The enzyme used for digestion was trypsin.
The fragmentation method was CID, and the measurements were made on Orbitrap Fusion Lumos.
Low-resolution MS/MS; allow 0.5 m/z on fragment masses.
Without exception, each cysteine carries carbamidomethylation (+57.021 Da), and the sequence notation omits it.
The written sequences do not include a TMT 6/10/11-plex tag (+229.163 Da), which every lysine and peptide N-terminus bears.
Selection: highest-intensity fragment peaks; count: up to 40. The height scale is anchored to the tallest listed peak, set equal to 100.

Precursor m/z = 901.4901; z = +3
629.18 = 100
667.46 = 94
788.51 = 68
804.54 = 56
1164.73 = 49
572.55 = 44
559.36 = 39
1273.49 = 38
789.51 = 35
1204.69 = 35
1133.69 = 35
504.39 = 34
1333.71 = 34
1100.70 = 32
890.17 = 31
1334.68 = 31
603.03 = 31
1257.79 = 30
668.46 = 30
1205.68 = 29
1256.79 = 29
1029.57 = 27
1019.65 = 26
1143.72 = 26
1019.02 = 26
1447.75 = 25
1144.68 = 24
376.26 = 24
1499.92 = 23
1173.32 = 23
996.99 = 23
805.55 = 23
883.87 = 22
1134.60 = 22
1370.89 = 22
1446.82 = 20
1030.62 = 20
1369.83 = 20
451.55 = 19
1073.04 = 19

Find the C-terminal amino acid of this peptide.
K (lysine).

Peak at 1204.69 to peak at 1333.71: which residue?
The separation is 129.02, consistent with glutamate (E) at residue mass 129.04.

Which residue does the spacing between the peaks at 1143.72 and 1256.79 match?
The gap amounts to 113.07; the matching residue is leucine or isoleucine (L/I) at residue mass 113.08.

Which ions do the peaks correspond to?
376.26 = y1+ +K | 504.39 = y2+ +Q | 667.46 = y3+ +Y | 804.54 = y4+ +H | 1019.65 = y6+ +SQ | 1133.69 = y7+ +N | 1204.69 = y8+ +A | 603.03 = y8++ | 1333.71 = y9+ +E | 1446.82 = y10+ +I | 1073.04 = y16++ | 559.36 = b3+ +ETV | 788.51 = b5+ +TQ | 451.55 = b6++ +L | 1029.57 = b7+ +Q | 1143.72 = b8+ +N | 572.55 = b8++ | 1256.79 = b9+ +I | 629.18 = b9++ | 1369.83 = b10+ +I | 1019.02 = b16++ | 668.46 = y3+ 13C | 789.51 = b5+ 13C | 805.55 = y4+ 13C | 1030.62 = b7+ 13C | 1134.60 = y7+ 13C | 1205.68 = y8+ 13C | 1334.68 = y9+ 13C

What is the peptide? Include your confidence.
ETVTQLQNIIEANSQHYQK, secure

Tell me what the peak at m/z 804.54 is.
Ion y4+ is the peak at m/z 804.54: the last 4 residues (HYQK), charge 1+.